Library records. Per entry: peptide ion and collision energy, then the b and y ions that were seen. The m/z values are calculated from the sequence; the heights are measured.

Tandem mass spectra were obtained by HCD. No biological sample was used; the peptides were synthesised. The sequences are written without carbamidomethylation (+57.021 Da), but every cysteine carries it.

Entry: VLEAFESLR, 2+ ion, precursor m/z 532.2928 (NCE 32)
175.119 6 y1
213.160 37 b2
288.203 2 y2
326.177 2 y5 2+
342.202 7 b3
361.695 1 y6 2+
375.235 13 y3
413.239 2 b4
426.217 1 y7 2+
482.759 1 y8 2+
504.278 14 y4
560.308 1 b5
651.346 27 y5
722.383 47 y6
851.426 100 y7
964.510 14 y8

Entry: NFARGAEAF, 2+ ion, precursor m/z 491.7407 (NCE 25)
166.086 100 y1
237.123 51 y2
262.119 17 b2
309.161 1 b6 2+
333.156 3 b3
366.166 2 y3
373.683 12 b7 2+
409.201 7 b8 2+
434.719 3 y8 2+
489.257 4 b4
494.225 1 y5
546.278 1 b5
617.315 13 b6
650.326 9 y6
721.363 77 y7
746.358 89 b7
817.395 79 b8
868.431 6 y8

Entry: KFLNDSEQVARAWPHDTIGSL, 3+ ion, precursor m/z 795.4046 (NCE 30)
110.071 20 imm. H
132.102 35 y1
219.134 44 y2
276.171 42 b2
389.255 33 b3
490.287 8 y5
503.298 5 b4
618.325 21 b5
644.836 15 b11 2+
680.354 46 b12 2+
742.373 25 y7
773.394 76 b13 2+
821.920 16 b14 2+
834.399 21 b7
839.426 100 y8
840.429 53 y15 2+
890.450 22 b15 2+
947.963 22 b16 2+
962.458 10 b8
998.480 22 y18 2+
998.487 22 b17 2+
1055.022 23 y19 2+
1055.029 23 b18 2+
1061.526 12 b9
1128.556 15 y20 2+

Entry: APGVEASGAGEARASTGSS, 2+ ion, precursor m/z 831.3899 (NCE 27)
169.097 14 b2
193.082 2 y2
226.119 21 b3
325.187 44 b4
351.151 6 y4
438.183 3 y5
454.230 44 b5
509.220 5 y6
525.267 27 b6
577.283 2 b13 2+
612.299 14 b7
612.802 3 b14 2+
656.318 9 b15 2+
665.321 8 y7
669.320 14 b8
706.842 11 b16 2+
718.834 3 y16 2+
735.353 10 b17 2+
736.358 23 y8
740.357 15 b9
747.345 5 y17 2+
778.869 21 b18 2+
795.871 100 y18 2+
797.379 3 b10
865.401 10 y9
922.422 45 y10
926.421 7 b11
993.460 19 y11
997.458 3 b12
1050.481 59 y12
1137.513 67 y13
1153.560 6 b13
1208.550 59 y14
1224.597 4 b14
1337.593 64 y15
1436.661 5 y16
1493.683 17 y17

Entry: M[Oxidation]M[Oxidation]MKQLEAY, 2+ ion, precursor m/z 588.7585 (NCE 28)
182.081 100 y1
253.118 68 y2
295.078 19 b2
341.640 4 b5 2+
382.161 2 y3
398.182 9 b6 2+
426.119 11 b3
462.703 25 b7 2+
495.245 1 y4
498.222 25 b8 2+
554.214 7 b4
682.272 17 b5
751.398 6 y6
795.356 16 b6
882.439 6 y7
924.399 26 b7
995.436 12 b8
1029.474 1 y8

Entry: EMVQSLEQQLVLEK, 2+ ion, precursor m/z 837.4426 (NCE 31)
147.113 31 y1
261.090 100 b2
276.155 24 y2
360.159 17 b3
389.239 69 y3
488.217 9 b4
488.308 35 y4
575.249 3 b5
601.392 25 y5
729.451 16 y6
857.509 23 y7
986.552 52 y8
1099.636 28 y9
1186.668 73 y10
1314.726 23 y11
1413.795 4 y12

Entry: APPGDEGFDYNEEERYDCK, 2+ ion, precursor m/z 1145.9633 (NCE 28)
169.097 34 b2
307.143 51 y2
438.198 16 b5
567.241 19 b6
771.331 5 b8
870.377 7 y6
886.358 24 b9
927.368 27 y14 2+
992.895 17 b17 2+
999.420 7 y7
1013.392 6 y16 2+
1061.918 80 y17 2+
1110.445 100 y18 2+
1128.463 7 y8
1405.569 18 y10